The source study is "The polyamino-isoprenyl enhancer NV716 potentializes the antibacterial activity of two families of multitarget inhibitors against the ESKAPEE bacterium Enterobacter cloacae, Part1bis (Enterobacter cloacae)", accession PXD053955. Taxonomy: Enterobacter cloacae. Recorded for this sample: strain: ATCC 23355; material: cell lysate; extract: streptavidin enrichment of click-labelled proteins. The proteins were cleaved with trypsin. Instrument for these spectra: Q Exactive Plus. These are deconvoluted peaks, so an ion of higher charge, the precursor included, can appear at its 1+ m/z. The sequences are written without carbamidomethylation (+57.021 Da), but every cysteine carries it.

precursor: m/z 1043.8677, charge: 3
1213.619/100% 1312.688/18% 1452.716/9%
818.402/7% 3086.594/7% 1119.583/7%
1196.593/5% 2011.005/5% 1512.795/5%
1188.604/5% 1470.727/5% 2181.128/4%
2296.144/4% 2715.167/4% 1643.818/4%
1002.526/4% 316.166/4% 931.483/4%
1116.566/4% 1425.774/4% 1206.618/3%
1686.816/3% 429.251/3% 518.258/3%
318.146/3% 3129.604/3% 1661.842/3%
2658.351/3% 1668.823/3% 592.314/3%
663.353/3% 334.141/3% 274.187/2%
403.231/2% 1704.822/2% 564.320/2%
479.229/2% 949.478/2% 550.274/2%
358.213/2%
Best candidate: LPFAYAK(carb)DGISYTFSIVPNALGKDDEVR
How sure: moderate
Close rivals: none
Measured neutral mass: 3128.581 Da
Ion assignments: 274.187 = y2, 316.166 = int(PFA), 358.213 = b3, 403.231 = y3, 429.251 = b4, 479.229 = int(PFAY), 518.258 = y4, 550.274 = y10-NH3^2, 564.320 = a5, 592.314 = b5, 663.353 = b6, 818.402 = y7, 931.483 = y8, 949.478 = b8, 1002.526 = y9, 1116.566 = y10, 1119.583 = b10, 1188.604 = b11-H2O, 1196.593 = y11-NH3, 1206.618 = b11, 1213.619 = y11, 1312.688 = y12, 1425.774 = y13, 1452.716 = b13-H2O, 1470.727 = b13, 1512.795 = y14, 1686.816 = b15-H2O, 1704.822 = b15, 2011.005 = y18, 2181.128 = y20, 2296.144 = y21, 3129.604 = precursor